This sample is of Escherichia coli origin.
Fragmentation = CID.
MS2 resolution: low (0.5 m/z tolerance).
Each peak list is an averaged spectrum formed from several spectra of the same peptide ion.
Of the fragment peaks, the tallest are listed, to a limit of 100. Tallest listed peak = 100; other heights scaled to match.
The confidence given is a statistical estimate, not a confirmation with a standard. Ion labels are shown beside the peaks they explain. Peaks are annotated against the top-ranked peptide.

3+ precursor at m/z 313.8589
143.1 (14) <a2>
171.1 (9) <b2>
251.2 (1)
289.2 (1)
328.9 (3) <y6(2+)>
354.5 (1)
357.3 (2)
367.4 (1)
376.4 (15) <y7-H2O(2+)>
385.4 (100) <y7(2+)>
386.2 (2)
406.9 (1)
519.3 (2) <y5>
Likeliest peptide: GIIHTTIGK - 90%
PTMs: none
Molecular formula: C42H74N12O12
Bond coverage: 3 of 8
Source protein: Large ribosomal subunit protein uL1 (rplA, P0A7L0)
Protein's organism: Escherichia coli